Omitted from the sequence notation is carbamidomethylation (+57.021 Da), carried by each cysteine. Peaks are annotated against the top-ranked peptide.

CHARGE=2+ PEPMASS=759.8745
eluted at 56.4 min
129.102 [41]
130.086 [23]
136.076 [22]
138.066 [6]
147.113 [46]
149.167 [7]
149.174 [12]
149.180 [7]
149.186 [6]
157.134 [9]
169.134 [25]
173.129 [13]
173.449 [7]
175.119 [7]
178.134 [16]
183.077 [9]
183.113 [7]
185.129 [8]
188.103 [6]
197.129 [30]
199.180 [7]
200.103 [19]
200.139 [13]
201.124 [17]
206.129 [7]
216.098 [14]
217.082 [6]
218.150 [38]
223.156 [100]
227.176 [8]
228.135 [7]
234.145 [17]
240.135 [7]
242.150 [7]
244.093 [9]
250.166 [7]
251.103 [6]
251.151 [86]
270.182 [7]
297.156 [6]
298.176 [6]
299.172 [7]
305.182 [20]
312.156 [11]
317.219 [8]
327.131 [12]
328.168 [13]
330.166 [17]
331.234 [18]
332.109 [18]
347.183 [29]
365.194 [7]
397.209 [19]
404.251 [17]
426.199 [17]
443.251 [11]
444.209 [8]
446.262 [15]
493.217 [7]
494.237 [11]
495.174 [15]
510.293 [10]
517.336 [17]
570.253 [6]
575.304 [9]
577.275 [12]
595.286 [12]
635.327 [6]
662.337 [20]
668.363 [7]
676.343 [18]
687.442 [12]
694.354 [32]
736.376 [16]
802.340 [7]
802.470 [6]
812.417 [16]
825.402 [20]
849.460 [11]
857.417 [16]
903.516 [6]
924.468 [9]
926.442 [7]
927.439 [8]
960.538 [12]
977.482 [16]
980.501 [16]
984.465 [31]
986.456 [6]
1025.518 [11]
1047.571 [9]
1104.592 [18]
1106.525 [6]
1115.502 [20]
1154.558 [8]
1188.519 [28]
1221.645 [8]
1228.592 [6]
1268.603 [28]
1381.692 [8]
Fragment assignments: 223.156 -> a2, 251.151 -> b2, 147.113 -> y1, 129.102 -> y1-H2O, 218.150 -> y2, 694.354 -> b6, 347.183 -> b3-H2O, 1268.603 -> y11, 1188.519 -> b10, 130.086 -> y1-NH3, 136.076 -> Y immonium, 825.402 -> y7, 662.337 -> y6, 331.234 -> y3, 676.343 -> b6-H2O, 332.109 -> internal-SED, 201.124 -> y2-NH3, 330.166 -> internal-ETV, 857.417 -> b7, 446.262 -> y4, 495.174 -> internal-YSED, 216.098 -> internal-NE-CO, 200.139 -> y2-H2O, 577.275 -> b5-H2O, 595.286 -> b5, 312.156 -> internal-ETV-H2O, 494.237 -> b4, 1025.518 -> y9, 157.134 -> internal-LA-CO, 924.468 -> y8, 244.093 -> internal-NE, 575.304 -> y5, 1154.558 -> y10, 1381.692 -> y12, 185.129 -> internal-LA, 444.209 -> internal-NETV, 228.135 -> internal-LN, 365.194 -> b3, 926.442 -> b8-H2O, 251.103 -> internal-YS, 217.082 -> internal-SE
Proposed peptide: HLNETVYSEDLAK
Posterior probability: 0.99
Mods: none; Chemical formula: C66H103N17O24; Mass error: -1.1 ppm; Share of listed intensity explained: 56%; Cleavages seen: 12 of 12; Organism: Fusobacterium nucleatum; Precursor neutral mass: 1517.734 Da; Residues the ladder does not order: none

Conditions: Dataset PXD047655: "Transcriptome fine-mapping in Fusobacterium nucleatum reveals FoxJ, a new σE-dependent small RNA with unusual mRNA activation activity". Species of origin: Fusobacterium nucleatum subsp. nucleatum ATCC 23726. Conditions of this sample: strain: ATCC 23726; material: cells; genome: NZ_CP028109.1. The protease used was trypsin. Run on Orbitrap Fusion, fragmented with HCD.